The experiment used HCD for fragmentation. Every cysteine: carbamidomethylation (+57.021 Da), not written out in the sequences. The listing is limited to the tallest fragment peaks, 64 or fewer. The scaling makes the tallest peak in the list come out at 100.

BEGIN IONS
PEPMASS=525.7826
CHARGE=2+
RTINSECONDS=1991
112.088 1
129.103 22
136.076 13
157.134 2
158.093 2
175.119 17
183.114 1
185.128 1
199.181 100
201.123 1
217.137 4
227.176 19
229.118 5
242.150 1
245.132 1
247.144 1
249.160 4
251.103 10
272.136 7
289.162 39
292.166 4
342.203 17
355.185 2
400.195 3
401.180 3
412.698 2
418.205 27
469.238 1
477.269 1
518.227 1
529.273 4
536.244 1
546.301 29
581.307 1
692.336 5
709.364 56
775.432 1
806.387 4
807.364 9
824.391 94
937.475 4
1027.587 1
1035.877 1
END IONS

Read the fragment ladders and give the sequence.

The precursor ion at m/z 525.7826 carries charge 2+, so its neutral mass is 1049.551 Da.

y ions, from the C-terminus, starting at water plus a proton (19.018):
y1 175.119: +156.101 = R
y2 289.162: +114.043 = N
y3 418.205: +129.043 = E
y4 546.301: +128.096 = K
y5 709.364: +163.063 = Y
y6 824.391: +115.027 = D
y7 937.475: +113.084 = L/I
Spacing between the final y ion and MH+: 113.08 = L/I

b ladder from the N-terminus, baseline proton = 1.007:
b2 227.176: +226.169 = maybe L/I + L/I
b3 342.203: +115.027 = D

Peptide matched to the spectrum: LIDYKENR, computed mass 1049.551 Da. The steps do not tell L from I, so the letters chosen there are not shown by the ladders.

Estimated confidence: almost certain
Fragment ions:
112.088	immonium R-NH3
136.076	immonium Y
158.093	y1-NH3
175.119	y1
199.181	a2
201.123	int ID-CO
227.176	b2
229.118	int ID
272.136	y2-NH3
289.162	y2
292.166	int YK
342.203	b3
355.185	y5^2
400.195	y3-H2O
401.180	y3-NH3
412.698	y6^2
418.205	y3
469.238	y7^2
529.273	y4-NH3
546.301	y4
692.336	y5-NH3
709.364	y5
806.387	y6-H2O
807.364	y6-NH3
824.391	y6
937.475	y7